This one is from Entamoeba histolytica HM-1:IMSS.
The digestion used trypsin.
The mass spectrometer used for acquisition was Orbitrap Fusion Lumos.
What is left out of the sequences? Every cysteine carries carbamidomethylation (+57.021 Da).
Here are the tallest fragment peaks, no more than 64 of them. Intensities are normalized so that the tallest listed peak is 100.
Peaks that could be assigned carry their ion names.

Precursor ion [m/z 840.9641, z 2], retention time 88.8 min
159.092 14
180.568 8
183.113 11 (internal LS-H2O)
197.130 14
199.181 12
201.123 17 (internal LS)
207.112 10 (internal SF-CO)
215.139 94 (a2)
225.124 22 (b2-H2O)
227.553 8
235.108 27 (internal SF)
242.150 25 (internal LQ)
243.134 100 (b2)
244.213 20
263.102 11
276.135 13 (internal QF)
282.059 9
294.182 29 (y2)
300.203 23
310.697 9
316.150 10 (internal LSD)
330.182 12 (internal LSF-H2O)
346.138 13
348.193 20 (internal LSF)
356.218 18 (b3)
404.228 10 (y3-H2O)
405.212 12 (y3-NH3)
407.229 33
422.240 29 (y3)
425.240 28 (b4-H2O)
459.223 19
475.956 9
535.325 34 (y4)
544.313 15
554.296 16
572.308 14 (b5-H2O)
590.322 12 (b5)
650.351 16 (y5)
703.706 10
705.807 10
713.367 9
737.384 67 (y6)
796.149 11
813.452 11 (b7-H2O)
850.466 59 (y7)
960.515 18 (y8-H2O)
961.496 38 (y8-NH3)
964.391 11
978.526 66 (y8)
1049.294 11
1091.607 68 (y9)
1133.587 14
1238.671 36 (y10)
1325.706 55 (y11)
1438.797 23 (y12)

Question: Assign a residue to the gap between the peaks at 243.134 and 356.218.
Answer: A gap of 113.084 fits leucine or isoleucine (L/I), residue mass 113.084.

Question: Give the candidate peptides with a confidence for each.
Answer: {"ELLSFLQLSDIQFK": 0.99}

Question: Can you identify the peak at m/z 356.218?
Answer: m/z 356.218 corresponds to b3, i.e. the first 3 residues (ELL), charge 1+.

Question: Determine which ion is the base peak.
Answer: m/z: 243.134 | Ion: b2 | Description: the first 2 residues (EL), charge 1+

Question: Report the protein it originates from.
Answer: AP-1 complex subunit gamma (EHI_196890, C4LVA7), residues 381 to 394.